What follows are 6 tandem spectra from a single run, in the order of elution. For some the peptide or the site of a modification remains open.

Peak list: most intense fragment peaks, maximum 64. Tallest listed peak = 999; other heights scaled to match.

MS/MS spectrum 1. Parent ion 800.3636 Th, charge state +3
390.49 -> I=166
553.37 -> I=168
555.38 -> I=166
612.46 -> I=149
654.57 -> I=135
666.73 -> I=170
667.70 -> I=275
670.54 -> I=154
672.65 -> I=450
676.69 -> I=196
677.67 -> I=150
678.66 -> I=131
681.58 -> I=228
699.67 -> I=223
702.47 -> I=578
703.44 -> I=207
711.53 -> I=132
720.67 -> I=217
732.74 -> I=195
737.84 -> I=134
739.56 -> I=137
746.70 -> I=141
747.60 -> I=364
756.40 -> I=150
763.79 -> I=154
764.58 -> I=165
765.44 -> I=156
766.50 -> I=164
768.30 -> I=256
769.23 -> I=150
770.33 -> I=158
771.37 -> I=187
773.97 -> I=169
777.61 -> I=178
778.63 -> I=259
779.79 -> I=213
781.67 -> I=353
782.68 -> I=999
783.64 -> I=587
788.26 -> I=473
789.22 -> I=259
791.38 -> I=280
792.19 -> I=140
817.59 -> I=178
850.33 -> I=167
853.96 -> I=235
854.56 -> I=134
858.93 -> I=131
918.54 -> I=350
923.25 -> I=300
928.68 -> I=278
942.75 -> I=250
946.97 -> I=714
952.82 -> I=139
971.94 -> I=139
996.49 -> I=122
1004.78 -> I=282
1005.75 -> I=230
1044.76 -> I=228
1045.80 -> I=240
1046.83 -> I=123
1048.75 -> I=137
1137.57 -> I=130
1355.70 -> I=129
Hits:
* GMDSC[Carbamidomethyl]K[Methyl]GDSGGAFAVQDPNDKTK - 0.25
* GMDSC[Carbamidomethyl]KGD[Methyl]SGGAFAVQDPNDKTK - 0.05
Precursor neutral mass: 2398.069 Da
Assigned peaks for the leading candidate:
390.49 -> I=166 "?"
553.37 -> I=168 "?"
555.38 -> I=166 "?"
612.46 -> I=149 "?"
654.57 -> I=135 "?"
666.73 -> I=170 "?"
667.70 -> I=275 "y_12(2+)"
670.54 -> I=154 "?"
672.65 -> I=450 "?"
676.69 -> I=196 "?"
677.67 -> I=150 "?"
678.66 -> I=131 "?"
681.58 -> I=228 "?"
699.67 -> I=223 "y_20(3+)"
702.47 -> I=578 "y_6"
703.44 -> I=207 "y_6 13C"
711.53 -> I=132 "?"
720.67 -> I=217 "?"
732.74 -> I=195 "?"
737.84 -> I=134 "y_21(3+)"
739.56 -> I=137 "?"
746.70 -> I=141 "?"
747.60 -> I=364 "?"
756.40 -> I=150 "?"
763.79 -> I=154 "?"
764.58 -> I=165 "?"
765.44 -> I=156 "?"
766.50 -> I=164 "?"
768.30 -> I=256 "y_15(2+)"
769.23 -> I=150 "?"
770.33 -> I=158 "?"
771.37 -> I=187 "?"
773.97 -> I=169 "?"
777.61 -> I=178 "?"
778.63 -> I=259 "?"
779.79 -> I=213 "?"
781.67 -> I=353 "y_22(3+)"
782.68 -> I=999 "?"
783.64 -> I=587 "?"
788.26 -> I=473 "?"
789.22 -> I=259 "?"
791.38 -> I=280 "?"
792.19 -> I=140 "?"
817.59 -> I=178 "y_7"
850.33 -> I=167 "?"
853.96 -> I=235 "y_17(2+)"
854.56 -> I=134 "?"
858.93 -> I=131 "?"
918.54 -> I=350 "?"
923.25 -> I=300 "?"
928.68 -> I=278 "?"
942.75 -> I=250 "?"
946.97 -> I=714 "?"
952.82 -> I=139 "?"
971.94 -> I=139 "?"
996.49 -> I=122 "?"
1004.78 -> I=282 "?"
1005.75 -> I=230 "?"
1044.76 -> I=228 "?"
1045.80 -> I=240 "?"
1046.83 -> I=123 "?"
1048.75 -> I=137 "y_20(2+)"
1137.57 -> I=130 "b_12"
1355.70 -> I=129 "b_14"

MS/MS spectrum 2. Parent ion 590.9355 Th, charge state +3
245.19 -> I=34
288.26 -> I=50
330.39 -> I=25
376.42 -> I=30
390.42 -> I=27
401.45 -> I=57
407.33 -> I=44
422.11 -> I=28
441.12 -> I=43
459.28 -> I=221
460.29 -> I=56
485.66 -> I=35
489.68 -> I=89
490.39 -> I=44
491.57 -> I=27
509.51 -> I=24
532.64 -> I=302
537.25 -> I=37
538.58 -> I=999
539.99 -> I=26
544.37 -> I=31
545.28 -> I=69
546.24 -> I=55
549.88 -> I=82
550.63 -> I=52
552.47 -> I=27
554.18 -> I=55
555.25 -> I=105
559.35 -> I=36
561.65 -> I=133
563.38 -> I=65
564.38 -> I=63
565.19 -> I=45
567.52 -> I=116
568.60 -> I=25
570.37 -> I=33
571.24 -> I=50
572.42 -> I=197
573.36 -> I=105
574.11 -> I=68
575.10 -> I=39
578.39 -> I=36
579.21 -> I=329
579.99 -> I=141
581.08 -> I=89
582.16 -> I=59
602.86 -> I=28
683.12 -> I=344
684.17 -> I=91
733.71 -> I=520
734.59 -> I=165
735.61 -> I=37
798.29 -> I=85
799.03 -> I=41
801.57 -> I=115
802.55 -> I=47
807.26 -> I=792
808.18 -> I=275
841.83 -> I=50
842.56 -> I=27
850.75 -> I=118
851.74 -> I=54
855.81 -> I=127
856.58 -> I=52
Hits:
* ASFTC[Carbamidomethyl]TC[Propionamide]KPGWQGEK - 0.85
Source protein: Vitamin K-dependent protein S (PROS1, P07225); Protein positions: 139-153; Precursor neutral mass: 1769.785 Da; Order not fixed by the main ion series: T6-K8, P9-K15
Assigned peaks:
245.19 -> I=34 "?"
288.26 -> I=50 "?"
330.39 -> I=25 "?"
376.42 -> I=30 "?"
390.42 -> I=27 "?"
401.45 -> I=57 "?"
407.33 -> I=44 "b_4"
422.11 -> I=28 "?"
441.12 -> I=43 "?"
459.28 -> I=221 "?"
460.29 -> I=56 "?"
485.66 -> I=35 "?"
489.68 -> I=89 "?"
490.39 -> I=44 "?"
491.57 -> I=27 "?"
509.51 -> I=24 "?"
532.64 -> I=302 "?"
537.25 -> I=37 "?"
538.58 -> I=999 "y_13(3+)"
539.99 -> I=26 "?"
544.37 -> I=31 "?"
545.28 -> I=69 "?"
546.24 -> I=55 "?"
549.88 -> I=82 "?"
550.63 -> I=52 "?"
552.47 -> I=27 "?"
554.18 -> I=55 "?"
555.25 -> I=105 "?"
559.35 -> I=36 "?"
561.65 -> I=133 "?"
563.38 -> I=65 "?"
564.38 -> I=63 "?"
565.19 -> I=45 "?"
567.52 -> I=116 "y_14(3+) or b_5"
568.60 -> I=25 "?"
570.37 -> I=33 "?"
571.24 -> I=50 "?"
572.42 -> I=197 "?"
573.36 -> I=105 "?"
574.11 -> I=68 "?"
575.10 -> I=39 "?"
578.39 -> I=36 "?"
579.21 -> I=329 "?"
579.99 -> I=141 "?"
581.08 -> I=89 "?"
582.16 -> I=59 "?"
602.86 -> I=28 "y_10(2+)"
683.12 -> I=344 "y_11(2+)"
684.17 -> I=91 "?"
733.71 -> I=520 "y_12(2+)"
734.59 -> I=165 "?"
735.61 -> I=37 "?"
798.29 -> I=85 "?"
799.03 -> I=41 "?"
801.57 -> I=115 "y_7"
802.55 -> I=47 "y_7 13C"
807.26 -> I=792 "y_13(2+)"
808.18 -> I=275 "?"
841.83 -> I=50 "?"
842.56 -> I=27 "?"
850.75 -> I=118 "y_14(2+)"
851.74 -> I=54 "?"
855.81 -> I=127 "?"
856.58 -> I=52 "?"

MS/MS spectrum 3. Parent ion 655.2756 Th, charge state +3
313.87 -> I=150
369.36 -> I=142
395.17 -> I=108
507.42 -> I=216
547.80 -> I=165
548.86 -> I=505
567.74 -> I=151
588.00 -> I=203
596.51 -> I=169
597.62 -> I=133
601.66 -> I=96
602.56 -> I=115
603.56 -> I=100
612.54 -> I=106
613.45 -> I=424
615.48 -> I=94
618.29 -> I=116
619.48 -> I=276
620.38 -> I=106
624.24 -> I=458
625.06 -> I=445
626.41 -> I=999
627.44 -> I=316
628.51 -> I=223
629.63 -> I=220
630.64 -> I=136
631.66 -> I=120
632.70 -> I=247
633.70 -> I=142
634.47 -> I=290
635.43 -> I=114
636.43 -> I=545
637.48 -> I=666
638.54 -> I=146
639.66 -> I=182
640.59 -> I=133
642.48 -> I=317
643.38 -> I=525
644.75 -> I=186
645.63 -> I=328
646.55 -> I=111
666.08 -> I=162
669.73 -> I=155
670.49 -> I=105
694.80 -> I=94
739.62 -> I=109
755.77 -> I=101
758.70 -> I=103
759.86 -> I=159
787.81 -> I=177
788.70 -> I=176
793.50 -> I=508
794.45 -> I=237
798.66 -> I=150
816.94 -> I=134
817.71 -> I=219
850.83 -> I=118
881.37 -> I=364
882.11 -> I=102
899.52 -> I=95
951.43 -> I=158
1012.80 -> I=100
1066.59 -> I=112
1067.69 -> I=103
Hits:
* C[Propionamide]ENTDPGYNC[Carbamidomethyl]LPC[Carbamidomethyl]PPR - 0.35
Precursor neutral mass: 1962.805 Da
Assigned peaks:
313.87 -> I=150 "y_5(2+)"
369.36 -> I=142 "y_3"
395.17 -> I=108 "?"
507.42 -> I=216 "y_8(2+)"
547.80 -> I=165 "?"
548.86 -> I=505 "?"
567.74 -> I=151 "?"
588.00 -> I=203 "?"
596.51 -> I=169 "?"
597.62 -> I=133 "?"
601.66 -> I=96 "?"
602.56 -> I=115 "?"
603.56 -> I=100 "?"
612.54 -> I=106 "?"
613.45 -> I=424 "b_10(2+)"
615.48 -> I=94 "?"
618.29 -> I=116 "?"
619.48 -> I=276 "?"
620.38 -> I=106 "?"
624.24 -> I=458 "?"
625.06 -> I=445 "?"
626.41 -> I=999 "y_5"
627.44 -> I=316 "y_5 13C"
628.51 -> I=223 "?"
629.63 -> I=220 "?"
630.64 -> I=136 "?"
631.66 -> I=120 "?"
632.70 -> I=247 "?"
633.70 -> I=142 "?"
634.47 -> I=290 "b_5"
635.43 -> I=114 "b_5 13C"
636.43 -> I=545 "?"
637.48 -> I=666 "?"
638.54 -> I=146 "?"
639.66 -> I=182 "?"
640.59 -> I=133 "?"
642.48 -> I=317 "?"
643.38 -> I=525 "?"
644.75 -> I=186 "?"
645.63 -> I=328 "?"
646.55 -> I=111 "?"
666.08 -> I=162 "y_11(2+)"
669.73 -> I=155 "?"
670.49 -> I=105 "?"
694.80 -> I=94 "?"
739.62 -> I=109 "y_6"
755.77 -> I=101 "?"
758.70 -> I=103 "?"
759.86 -> I=159 "?"
787.81 -> I=177 "?"
788.70 -> I=176 "?"
793.50 -> I=508 "?"
794.45 -> I=237 "?"
798.66 -> I=150 "b_13(2+)"
816.94 -> I=134 "?"
817.71 -> I=219 "?"
850.83 -> I=118 "?"
881.37 -> I=364 "y_7-H2O"
882.11 -> I=102 "?"
899.52 -> I=95 "y_7"
951.43 -> I=158 "b_8"
1012.80 -> I=100 "?"
1066.59 -> I=112 "?"
1067.69 -> I=103 "?"

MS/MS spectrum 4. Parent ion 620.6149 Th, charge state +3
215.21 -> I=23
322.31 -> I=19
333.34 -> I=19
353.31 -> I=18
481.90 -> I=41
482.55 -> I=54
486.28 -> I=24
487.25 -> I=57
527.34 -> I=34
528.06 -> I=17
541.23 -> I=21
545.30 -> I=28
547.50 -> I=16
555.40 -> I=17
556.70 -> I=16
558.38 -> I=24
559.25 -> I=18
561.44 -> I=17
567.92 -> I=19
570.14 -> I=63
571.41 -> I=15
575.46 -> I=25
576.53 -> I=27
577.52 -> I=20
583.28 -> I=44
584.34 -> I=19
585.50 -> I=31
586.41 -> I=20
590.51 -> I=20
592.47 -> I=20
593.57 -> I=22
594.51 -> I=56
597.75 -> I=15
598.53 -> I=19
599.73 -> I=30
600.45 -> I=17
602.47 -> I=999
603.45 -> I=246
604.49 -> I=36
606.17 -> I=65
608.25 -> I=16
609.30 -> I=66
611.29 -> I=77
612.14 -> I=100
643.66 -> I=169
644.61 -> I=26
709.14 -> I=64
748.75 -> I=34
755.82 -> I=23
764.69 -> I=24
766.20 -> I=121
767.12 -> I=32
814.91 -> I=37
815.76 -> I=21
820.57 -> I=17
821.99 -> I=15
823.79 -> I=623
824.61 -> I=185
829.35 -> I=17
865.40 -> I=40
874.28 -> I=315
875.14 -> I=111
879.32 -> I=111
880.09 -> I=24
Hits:
* ITDNMFC[Propionamide]AGYKPDEGK - 0.70
Precursor neutral mass: 1858.823 Da
Assigned peaks:
215.21 -> I=23 "b_2"
322.31 -> I=19 "?"
333.34 -> I=19 "?"
353.31 -> I=18 "?"
481.90 -> I=41 "?"
482.55 -> I=54 "?"
486.28 -> I=24 "?"
487.25 -> I=57 "?"
527.34 -> I=34 "y_5-H2O"
528.06 -> I=17 "?"
541.23 -> I=21 "?"
545.30 -> I=28 "y_5"
547.50 -> I=16 "?"
555.40 -> I=17 "?"
556.70 -> I=16 "?"
558.38 -> I=24 "?"
559.25 -> I=18 "?"
561.44 -> I=17 "?"
567.92 -> I=19 "?"
570.14 -> I=63 "?"
571.41 -> I=15 "?"
575.46 -> I=25 "?"
576.53 -> I=27 "?"
577.52 -> I=20 "?"
583.28 -> I=44 "?"
584.34 -> I=19 "?"
585.50 -> I=31 "?"
586.41 -> I=20 "?"
590.51 -> I=20 "?"
592.47 -> I=20 "?"
593.57 -> I=22 "?"
594.51 -> I=56 "?"
597.75 -> I=15 "?"
598.53 -> I=19 "?"
599.73 -> I=30 "?"
600.45 -> I=17 "?"
602.47 -> I=999 "?"
603.45 -> I=246 "?"
604.49 -> I=36 "?"
606.17 -> I=65 "?"
608.25 -> I=16 "?"
609.30 -> I=66 "?"
611.29 -> I=77 "?"
612.14 -> I=100 "?"
643.66 -> I=169 "y_11(2+)"
644.61 -> I=26 "?"
709.14 -> I=64 "?"
748.75 -> I=34 "?"
755.82 -> I=23 "?"
764.69 -> I=24 "?"
766.20 -> I=121 "y_13(2+)"
767.12 -> I=32 "?"
814.91 -> I=37 "?"
815.76 -> I=21 "?"
820.57 -> I=17 "?"
821.99 -> I=15 "?"
823.79 -> I=623 "y_14(2+)"
824.61 -> I=185 "?"
829.35 -> I=17 "?"
865.40 -> I=40 "?"
874.28 -> I=315 "y_15(2+)"
875.14 -> I=111 "?"
879.32 -> I=111 "b_7-NH3"
880.09 -> I=24 "?"

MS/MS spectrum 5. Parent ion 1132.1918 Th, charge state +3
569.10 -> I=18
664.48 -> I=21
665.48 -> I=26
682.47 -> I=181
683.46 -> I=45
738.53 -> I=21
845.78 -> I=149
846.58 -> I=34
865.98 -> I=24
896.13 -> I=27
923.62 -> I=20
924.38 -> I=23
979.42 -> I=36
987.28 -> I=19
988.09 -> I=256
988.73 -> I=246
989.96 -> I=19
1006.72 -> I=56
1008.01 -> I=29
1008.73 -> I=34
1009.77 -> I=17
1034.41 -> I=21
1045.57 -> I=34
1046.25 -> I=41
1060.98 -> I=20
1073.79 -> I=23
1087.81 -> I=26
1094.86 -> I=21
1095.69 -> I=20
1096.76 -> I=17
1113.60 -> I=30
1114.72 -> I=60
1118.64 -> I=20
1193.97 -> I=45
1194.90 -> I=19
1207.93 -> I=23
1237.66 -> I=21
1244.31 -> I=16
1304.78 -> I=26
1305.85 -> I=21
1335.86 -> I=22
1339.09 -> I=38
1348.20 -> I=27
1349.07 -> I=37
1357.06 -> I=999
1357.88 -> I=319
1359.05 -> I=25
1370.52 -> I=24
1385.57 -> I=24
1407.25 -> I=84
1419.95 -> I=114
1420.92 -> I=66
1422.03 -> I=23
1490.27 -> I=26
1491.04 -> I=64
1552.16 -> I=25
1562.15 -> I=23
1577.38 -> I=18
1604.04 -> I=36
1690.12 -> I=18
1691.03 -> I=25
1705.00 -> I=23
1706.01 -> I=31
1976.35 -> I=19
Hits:
* GGQGDPAVPTQQPADPSTPEQQNSPSGSEQFVR isolated at M+1 - 0.30
* GGQGDPAVPTQQPADPSTPEQ[Deamidated]QNSPSGSEQFVR - 0.30
* GGQGDPAVPTQQPADPSTPEQQ[Deamidated]NSPSGSEQFVR - 0.10
* GGQGDPAVPTQQPADPSTPEQQN[Deamidated]SPSGSEQFVR - 0.10
Precursor neutral mass: 3393.554 Da (M+1 peak)
Assigned peaks for the leading candidate:
569.10 -> I=18 "?"
664.48 -> I=21 "b_8-H2O"
665.48 -> I=26 "b_8-NH3"
682.47 -> I=181 "b_8"
683.46 -> I=45 "b_8 13C"
738.53 -> I=21 "?"
845.78 -> I=149 "y_15(2+)"
846.58 -> I=34 "?"
865.98 -> I=24 "?"
896.13 -> I=27 "y_16(2+)"
923.62 -> I=20 "?"
924.38 -> I=23 "?"
979.42 -> I=36 "?"
987.28 -> I=19 "?"
988.09 -> I=256 "y_18(2+)"
988.73 -> I=246 "?"
989.96 -> I=19 "?"
1006.72 -> I=56 "y_9"
1008.01 -> I=29 "?"
1008.73 -> I=34 "b_11"
1009.77 -> I=17 "b_11 13C"
1034.41 -> I=21 "?"
1045.57 -> I=34 "?"
1046.25 -> I=41 "?"
1060.98 -> I=20 "?"
1073.79 -> I=23 "?"
1087.81 -> I=26 "?"
1094.86 -> I=21 "?"
1095.69 -> I=20 "?"
1096.76 -> I=17 "?"
1113.60 -> I=30 "?"
1114.72 -> I=60 "?"
1118.64 -> I=20 "?"
1193.97 -> I=45 "y_22(2+)"
1194.90 -> I=19 "?"
1207.93 -> I=23 "y_11"
1237.66 -> I=21 "?"
1244.31 -> I=16 "?"
1304.78 -> I=26 "b_14"
1305.85 -> I=21 "b_14 13C"
1335.86 -> I=22 "y_12"
1339.09 -> I=38 "?"
1348.20 -> I=27 "?"
1349.07 -> I=37 "?"
1357.06 -> I=999 "y_25(2+)"
1357.88 -> I=319 "?"
1359.05 -> I=25 "?"
1370.52 -> I=24 "?"
1385.57 -> I=24 "?"
1407.25 -> I=84 "?"
1419.95 -> I=114 "b_15"
1420.92 -> I=66 "b_15 13C"
1422.03 -> I=23 "?"
1490.27 -> I=26 "?"
1491.04 -> I=64 "?"
1552.16 -> I=25 "?"
1562.15 -> I=23 "?"
1577.38 -> I=18 "?"
1604.04 -> I=36 "b_17"
1690.12 -> I=18 "?"
1691.03 -> I=25 "?"
1705.00 -> I=23 "b_18"
1706.01 -> I=31 "?"
1976.35 -> I=19 "?"

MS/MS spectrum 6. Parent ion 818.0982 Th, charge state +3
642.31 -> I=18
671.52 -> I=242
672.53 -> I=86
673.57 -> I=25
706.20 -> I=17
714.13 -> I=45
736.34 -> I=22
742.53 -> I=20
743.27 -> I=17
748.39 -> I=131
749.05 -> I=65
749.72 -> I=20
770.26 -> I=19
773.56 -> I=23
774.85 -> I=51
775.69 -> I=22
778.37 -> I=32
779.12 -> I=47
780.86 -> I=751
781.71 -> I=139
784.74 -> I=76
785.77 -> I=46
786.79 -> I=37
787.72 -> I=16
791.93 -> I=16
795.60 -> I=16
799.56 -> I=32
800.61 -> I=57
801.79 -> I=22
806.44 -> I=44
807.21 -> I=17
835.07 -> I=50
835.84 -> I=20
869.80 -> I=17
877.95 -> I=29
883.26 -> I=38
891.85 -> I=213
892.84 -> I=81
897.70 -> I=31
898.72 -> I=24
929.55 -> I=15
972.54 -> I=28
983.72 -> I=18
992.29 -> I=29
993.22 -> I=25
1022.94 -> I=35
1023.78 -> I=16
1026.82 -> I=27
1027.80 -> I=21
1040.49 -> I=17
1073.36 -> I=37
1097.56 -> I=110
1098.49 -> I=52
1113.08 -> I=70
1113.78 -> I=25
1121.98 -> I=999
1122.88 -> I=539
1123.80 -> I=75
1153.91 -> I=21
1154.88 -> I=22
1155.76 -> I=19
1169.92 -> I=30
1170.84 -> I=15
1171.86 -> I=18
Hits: unidentified
Precursor neutral mass: 2451.273 Da

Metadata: The sample was obtained from Homo sapiens. Sample details: material: carotid atherosclerotic plaque tissue; clinical group: carotid atherosclerosis; method: SDS-PAGE in-gel tryptic digest, label-free LC-MS/MS; fraction: gel band 6. Protease: trypsin. Acquired with CID fragmentation. MS2 resolution: low (0.5 m/z tolerance).